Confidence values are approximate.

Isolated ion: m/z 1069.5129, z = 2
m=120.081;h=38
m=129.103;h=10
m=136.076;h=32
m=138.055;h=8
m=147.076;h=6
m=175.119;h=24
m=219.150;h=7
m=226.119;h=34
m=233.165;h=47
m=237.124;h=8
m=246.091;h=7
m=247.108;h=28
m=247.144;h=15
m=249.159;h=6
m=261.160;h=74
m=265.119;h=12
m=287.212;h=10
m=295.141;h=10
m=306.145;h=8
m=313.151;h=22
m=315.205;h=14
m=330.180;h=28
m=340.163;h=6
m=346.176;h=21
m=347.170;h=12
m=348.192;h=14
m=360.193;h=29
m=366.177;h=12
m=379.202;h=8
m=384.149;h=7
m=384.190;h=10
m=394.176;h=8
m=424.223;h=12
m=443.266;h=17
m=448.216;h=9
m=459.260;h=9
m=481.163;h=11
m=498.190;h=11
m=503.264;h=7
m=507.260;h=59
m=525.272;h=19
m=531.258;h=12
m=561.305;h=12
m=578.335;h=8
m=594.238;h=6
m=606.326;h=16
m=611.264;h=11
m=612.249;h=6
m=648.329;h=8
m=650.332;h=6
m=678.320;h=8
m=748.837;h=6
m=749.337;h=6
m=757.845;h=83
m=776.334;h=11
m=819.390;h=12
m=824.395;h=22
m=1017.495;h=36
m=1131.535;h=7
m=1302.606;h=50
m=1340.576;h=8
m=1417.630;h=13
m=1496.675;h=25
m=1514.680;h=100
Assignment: FLYTVPN(deam)GNNPTGNSLTGDR
Assignment confidence: firm, 99%
Mods: deamidation on N7 | Monoisotopic mass: 2137.0076 Da | Error: +1.7 ppm | Explained intensity: 65% | Protein's organism: Mus musculus | Precursor neutral mass: 2137.011 Da | Order not shown by the fragments: F1-L2, G8-N9, P11-T12, G13-N14, G18-D19
Fragment matches: 120.081 immonium F; 136.076 immonium Y; 175.119 y1; 233.165 a2; 237.124 internal YT-CO; 247.108 internal YT-H2O; 261.160 b2; 265.119 internal YT; 295.141 internal NPT-H2O; 313.151 internal NPT; 347.170 y3; 384.149 internal PN(deam)GN; 424.223 b3; 448.216 y4; 507.260 b4-H2O; 525.272 b4; 561.305 y5; 606.326 b5-H2O; 648.329 y6; 748.837 y15-H2O^2+; 749.337 y15-NH3^2+; 757.845 y15^2+; 819.390 y8; 1017.495 y10; 1131.535 y11; 1302.606 y13; 1417.630 y14; 1496.675 y15-H2O; 1514.680 y15

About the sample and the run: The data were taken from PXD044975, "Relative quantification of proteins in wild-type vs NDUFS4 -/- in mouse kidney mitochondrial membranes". Taxonomy: Mus musculus. Conditions of this sample: material: kidney mitochondrial membranes; genotype: wild type; health: healthy; time: age 4-5 weeks. Proteolytic enzyme: trypsin. Spectra from Q Exactive HF, fragmentation method HCD.